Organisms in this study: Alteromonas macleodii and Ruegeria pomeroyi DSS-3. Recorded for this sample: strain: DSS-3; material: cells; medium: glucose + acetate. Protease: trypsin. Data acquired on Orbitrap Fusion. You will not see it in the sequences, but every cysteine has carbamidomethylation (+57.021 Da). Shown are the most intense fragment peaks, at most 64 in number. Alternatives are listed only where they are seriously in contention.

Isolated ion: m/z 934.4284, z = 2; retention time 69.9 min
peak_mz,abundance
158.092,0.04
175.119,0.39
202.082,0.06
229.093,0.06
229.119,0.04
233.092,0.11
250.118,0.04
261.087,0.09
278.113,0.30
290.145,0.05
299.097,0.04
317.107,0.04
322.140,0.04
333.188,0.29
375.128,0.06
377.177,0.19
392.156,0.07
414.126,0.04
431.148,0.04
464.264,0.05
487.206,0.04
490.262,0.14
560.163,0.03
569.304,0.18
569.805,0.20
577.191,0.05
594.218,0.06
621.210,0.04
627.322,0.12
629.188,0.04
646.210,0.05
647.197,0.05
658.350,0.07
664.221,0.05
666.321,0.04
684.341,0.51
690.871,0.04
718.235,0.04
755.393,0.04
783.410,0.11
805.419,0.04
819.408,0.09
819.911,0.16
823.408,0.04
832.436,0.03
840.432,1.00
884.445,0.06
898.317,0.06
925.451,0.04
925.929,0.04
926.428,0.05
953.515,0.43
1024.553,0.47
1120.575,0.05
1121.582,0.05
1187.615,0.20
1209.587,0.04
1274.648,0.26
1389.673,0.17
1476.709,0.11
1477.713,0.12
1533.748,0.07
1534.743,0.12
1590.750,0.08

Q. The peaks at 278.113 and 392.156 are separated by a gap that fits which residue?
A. Peak-to-peak difference 114.043; matches asparagine (N), residue mass 114.043.

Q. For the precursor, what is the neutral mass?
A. Evaluating 2 × (m/z − 1.00728) gives 1866.842 Da.

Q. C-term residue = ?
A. It is arginine (R).

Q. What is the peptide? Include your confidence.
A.
1. YNNSDSYAIGVGHLSDR (confidence 99%)

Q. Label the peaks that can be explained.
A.
m/z 175.119: y1
m/z 290.145: y2
m/z 377.177: y3
m/z 490.262: y4
m/z 627.322: y5
m/z 684.341: y6
m/z 783.410: y7
m/z 840.432: y8
m/z 953.515: y9
m/z 1024.553: y10
m/z 1187.615: y11
m/z 1274.648: y12
m/z 1389.673: y13
m/z 1476.709: y14
m/z 1590.750: y15
m/z 278.113: b2
m/z 392.156: b3
m/z 594.218: b5
m/z 158.092: y1-NH3
m/z 823.408: y8-NH3
m/z 261.087: b2-NH3
m/z 375.128: b3-NH3
m/z 577.191: b5-NH3
m/z 664.221: b6-NH3
m/z 898.317: b8-NH3
m/z 250.118: a2
m/z 202.082: internal-NS
m/z 229.093: internal-NN
m/z 299.097: internal-NSD-H2O
m/z 317.107: internal-NSD
m/z 322.140: internal-SYA
m/z 431.148: internal-NNSD
m/z 1477.713: y14 isotope
Likely interfering peptide: LDEELEPRPEPLDSAR/2 at m/z 933.46, with b2 229.119, y3 333.188, b4 487.206, y6 658.350, y8 884.445, b13 1533.748